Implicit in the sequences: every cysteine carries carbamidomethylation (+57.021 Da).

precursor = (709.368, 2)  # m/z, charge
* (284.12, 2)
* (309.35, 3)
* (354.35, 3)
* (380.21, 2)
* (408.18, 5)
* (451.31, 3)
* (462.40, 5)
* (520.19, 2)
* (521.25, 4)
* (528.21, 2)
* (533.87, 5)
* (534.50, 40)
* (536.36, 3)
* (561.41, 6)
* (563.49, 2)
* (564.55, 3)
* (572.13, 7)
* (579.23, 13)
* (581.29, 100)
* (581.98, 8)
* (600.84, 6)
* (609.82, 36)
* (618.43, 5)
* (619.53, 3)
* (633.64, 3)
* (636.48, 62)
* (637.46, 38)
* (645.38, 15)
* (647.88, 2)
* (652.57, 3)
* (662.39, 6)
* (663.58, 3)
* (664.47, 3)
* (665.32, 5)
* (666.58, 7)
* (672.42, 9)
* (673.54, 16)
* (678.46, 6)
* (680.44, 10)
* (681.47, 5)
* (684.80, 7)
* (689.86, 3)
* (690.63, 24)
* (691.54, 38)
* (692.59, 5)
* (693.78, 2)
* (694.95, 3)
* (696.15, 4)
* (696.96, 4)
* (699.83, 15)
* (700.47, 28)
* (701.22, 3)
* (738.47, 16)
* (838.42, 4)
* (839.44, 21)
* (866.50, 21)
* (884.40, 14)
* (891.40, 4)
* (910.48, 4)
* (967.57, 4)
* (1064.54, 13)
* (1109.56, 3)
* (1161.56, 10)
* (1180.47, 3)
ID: GAAGPPGATGFPGAAGR[+6.0201] - very high, 99%
Modified residues: a heavy SILAC label on R17
Calculated mass: 1416.7205 Da
Matched intensity: 60%
Bond coverage: 12 of 16
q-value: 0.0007
Assigned peaks:
380.21: y4
534.50: y6
738.47: y8
839.44: y9
910.48: y10
967.57: y11
1064.54: y12
1161.56: y13
581.29: y13²⁺
609.82: y14²⁺
645.38: y15²⁺
451.31: b6
579.23: b8
680.44: b9
884.40: b11
1109.56: b14
1180.47: b15
636.48: y15-H2O²⁺
662.39: b9-H2O
866.50: b11-H2O
700.47: precursor-H2O²⁺
663.58: b9-H2O+i

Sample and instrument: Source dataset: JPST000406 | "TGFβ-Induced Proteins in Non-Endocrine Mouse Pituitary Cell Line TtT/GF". Source species: Mus musculus. Recorded for this sample: strain: TtT/GF; material: cultured cells; silac mix: vehicle (light) and SB431542 TGFβ receptor I inhibitor (heavy); fraction: fraction 23. The peptides come from proteins digested with trypsin. What were the spectra measured on? LTQ Orbitrap. Low-resolution MS/MS; allow 0.5 m/z on fragment masses.